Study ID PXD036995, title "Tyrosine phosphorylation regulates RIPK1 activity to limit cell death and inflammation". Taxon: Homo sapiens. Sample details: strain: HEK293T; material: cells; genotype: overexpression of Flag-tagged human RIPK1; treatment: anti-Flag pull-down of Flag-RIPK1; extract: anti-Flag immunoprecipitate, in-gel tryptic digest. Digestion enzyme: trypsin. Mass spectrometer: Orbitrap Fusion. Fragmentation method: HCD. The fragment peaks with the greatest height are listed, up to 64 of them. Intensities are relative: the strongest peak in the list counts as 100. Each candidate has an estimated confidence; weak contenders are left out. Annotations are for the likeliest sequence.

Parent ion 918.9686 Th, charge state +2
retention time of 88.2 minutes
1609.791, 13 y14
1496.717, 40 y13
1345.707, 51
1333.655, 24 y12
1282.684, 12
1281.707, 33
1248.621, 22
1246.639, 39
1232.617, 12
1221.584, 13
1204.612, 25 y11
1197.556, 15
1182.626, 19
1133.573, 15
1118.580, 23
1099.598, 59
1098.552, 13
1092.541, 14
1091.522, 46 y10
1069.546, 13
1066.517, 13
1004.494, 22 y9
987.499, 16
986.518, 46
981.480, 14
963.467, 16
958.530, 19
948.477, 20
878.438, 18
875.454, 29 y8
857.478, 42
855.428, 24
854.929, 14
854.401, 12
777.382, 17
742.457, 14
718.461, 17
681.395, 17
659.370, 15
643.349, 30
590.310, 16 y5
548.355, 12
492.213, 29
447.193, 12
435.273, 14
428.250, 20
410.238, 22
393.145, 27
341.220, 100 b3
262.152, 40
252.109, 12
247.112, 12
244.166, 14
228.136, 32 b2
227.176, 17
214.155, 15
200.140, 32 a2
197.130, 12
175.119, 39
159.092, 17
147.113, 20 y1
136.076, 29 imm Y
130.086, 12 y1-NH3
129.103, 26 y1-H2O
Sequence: NLLYELSEGIDSENLK - 0.99
Mods: none | Formula: C80H129N19O30 | Precursor mass error: +4.0 ppm | Matched intensity: 31% | Protein match: Caspase-10 (CASP10, Q92851) | Residues: 117-132 | Protein's organism: Homo sapiens | Measured neutral mass: 1835.923 Da